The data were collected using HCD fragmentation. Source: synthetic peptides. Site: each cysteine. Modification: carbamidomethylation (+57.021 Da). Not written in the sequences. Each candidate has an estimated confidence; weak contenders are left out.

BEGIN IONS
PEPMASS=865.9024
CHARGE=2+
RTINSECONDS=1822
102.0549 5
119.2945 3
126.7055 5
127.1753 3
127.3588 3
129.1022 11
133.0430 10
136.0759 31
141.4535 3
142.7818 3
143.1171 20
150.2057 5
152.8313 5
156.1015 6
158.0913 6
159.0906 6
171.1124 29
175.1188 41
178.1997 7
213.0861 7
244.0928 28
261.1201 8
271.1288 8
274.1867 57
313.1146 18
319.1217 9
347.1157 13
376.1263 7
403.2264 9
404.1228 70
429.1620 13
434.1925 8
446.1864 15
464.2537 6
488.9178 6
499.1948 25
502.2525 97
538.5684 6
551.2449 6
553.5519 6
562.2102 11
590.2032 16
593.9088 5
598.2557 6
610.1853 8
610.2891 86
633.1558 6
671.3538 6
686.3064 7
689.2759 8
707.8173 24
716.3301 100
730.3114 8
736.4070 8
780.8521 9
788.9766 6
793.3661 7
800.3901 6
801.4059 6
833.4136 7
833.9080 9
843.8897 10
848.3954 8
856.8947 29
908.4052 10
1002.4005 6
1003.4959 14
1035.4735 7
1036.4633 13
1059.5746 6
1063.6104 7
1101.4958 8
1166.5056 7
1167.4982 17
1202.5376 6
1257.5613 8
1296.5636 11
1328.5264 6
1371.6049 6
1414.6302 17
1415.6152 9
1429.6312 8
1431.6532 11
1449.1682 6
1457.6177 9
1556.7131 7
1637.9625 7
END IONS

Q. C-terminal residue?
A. R = arginine.

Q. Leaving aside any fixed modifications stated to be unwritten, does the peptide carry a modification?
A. No reportable modification.

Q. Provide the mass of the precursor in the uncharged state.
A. 1729.790 Da. Working: subtract the proton mass 1.00728 from the m/z, then multiply by 2.

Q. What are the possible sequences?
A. GLEPDTDWEEREVR
Certainty: confident, 99%
Alternative assignments: nothing close

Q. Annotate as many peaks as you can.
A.
ion	m/z
immonium E	102.0549
a2	143.1171
y1-NH3	158.0913
immonium W	159.0906
b2	171.1124
y1	175.1188
internal PD	213.0861
y2	274.1867
y3	403.2264
internal PDTD	429.1620
y7^2	502.2525
y8-NH3^2	551.2449
y9^2	610.2891
y5-NH3	671.3538
y11-NH3^2	707.8173
y11^2	716.3301
y12^2	780.8521
y6-NH3	800.3901
precursor-H2O^2	856.8947
y7	1003.4959
y8-NH3	1101.4958
y9-NH3	1202.5376
y11-NH3	1414.6302
a12	1429.6312
y11	1431.6532
b12	1457.6177

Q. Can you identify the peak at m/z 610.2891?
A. That peak, m/z 610.2891, is y9^2: the last 9 residues (TDWEEREVR), charge 2+.

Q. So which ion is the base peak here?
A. Peak m/z 716.3301 -> y11^2: the last 11 residues (PDTDWEEREVR), charge 2+.

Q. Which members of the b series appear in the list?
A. b2 and b12.